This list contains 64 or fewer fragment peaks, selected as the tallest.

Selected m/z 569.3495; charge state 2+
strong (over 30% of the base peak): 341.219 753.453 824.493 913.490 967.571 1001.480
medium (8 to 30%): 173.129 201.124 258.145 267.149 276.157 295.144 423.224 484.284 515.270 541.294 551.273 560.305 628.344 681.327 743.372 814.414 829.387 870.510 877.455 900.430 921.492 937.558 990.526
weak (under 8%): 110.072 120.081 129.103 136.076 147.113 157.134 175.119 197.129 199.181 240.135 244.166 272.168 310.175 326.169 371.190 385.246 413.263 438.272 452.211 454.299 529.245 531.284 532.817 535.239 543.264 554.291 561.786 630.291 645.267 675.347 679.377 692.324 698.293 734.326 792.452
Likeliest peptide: SLIAALDIPPK
Est. probability: 0.99
PTMs: none; Molecular formula: C53H92N12O15; Calculated mass: 1136.6805 Da; Backbone bonds with an ion: 7 of 10; Neutral mass: 1136.684 Da
Identified fragments: 129.103 y_1-H2O, 147.113 y_1, 173.129 a_2, 201.124 b_2, 244.166 y_2, 326.169 internal DIP, 341.219 y_3, 385.246 b_4, 423.224 internal DIPP, 438.272 b_5-H2O, 454.299 y_4, 753.453 y_7, 824.493 y_8

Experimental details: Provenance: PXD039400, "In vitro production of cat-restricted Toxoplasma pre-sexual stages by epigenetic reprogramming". Species in the dataset: Homo sapiens and Toxoplasma gondii RH. Experimental condition: strain: RH AP2XII-1 mAID / AP2XI-2 mAID; material: infected human foreskin fibroblast cells; genotype: AP2XII-1 and AP2XI-2 conditional double knockdown (auxin-inducible degron); treatment: indole-3-acetic acid (AP2 depletion); time: 48 h; medium: DMEM with 10% fetal bovine serum. Proteins were subjected to digestion with trypsin. For these measurements the instrument was Q Exactive HF.